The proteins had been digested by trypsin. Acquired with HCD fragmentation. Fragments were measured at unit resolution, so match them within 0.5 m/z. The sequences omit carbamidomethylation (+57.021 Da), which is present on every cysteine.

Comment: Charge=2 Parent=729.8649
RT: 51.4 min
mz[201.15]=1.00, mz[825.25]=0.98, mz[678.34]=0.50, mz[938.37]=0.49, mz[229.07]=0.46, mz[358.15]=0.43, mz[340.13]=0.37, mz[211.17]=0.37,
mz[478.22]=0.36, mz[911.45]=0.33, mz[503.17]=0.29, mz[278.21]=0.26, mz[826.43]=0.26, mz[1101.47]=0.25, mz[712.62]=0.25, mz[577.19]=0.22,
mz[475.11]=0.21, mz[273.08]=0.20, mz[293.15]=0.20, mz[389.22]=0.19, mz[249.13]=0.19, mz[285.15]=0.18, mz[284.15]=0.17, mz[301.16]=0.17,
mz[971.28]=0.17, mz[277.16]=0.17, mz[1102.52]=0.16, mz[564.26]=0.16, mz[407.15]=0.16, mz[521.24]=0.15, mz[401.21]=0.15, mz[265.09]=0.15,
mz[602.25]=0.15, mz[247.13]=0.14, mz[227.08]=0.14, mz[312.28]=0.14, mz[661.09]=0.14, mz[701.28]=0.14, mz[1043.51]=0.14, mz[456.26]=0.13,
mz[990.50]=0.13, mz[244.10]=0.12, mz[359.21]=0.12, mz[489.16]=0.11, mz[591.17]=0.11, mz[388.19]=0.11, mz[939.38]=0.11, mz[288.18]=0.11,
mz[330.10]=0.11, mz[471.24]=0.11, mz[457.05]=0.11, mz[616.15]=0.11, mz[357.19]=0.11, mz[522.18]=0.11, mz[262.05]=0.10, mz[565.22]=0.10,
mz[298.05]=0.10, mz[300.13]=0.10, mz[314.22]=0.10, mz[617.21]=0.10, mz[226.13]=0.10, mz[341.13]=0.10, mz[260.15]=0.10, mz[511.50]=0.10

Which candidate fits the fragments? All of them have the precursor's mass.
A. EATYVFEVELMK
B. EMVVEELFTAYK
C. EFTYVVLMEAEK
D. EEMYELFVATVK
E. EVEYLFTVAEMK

Answer: E

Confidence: high
Fragment assignments:
* 201.15 = a2
* 825.25 = y7
* 678.34 = y6
* 938.37 = y8
* 229.07 = b2
* 358.15 = b3
* 340.13 = b3-H2O or y6 2+
* 211.17 = b2-H2O
* 478.22 = y4
* 503.17 = b4-H2O
* 278.21 = y2
* 826.43 = y7 M+1
* 1101.47 = y9
* 577.19 = y5
* 389.22 = y3-H2O
* 1102.52 = y9 M+1
* 407.15 = y3
* 521.24 = b4
* 359.21 = b3 M+1
* 939.38 = y8 M+1
* 330.10 = a3
* 616.15 = b5-H2O or y10 2+
* 260.15 = y2-H2O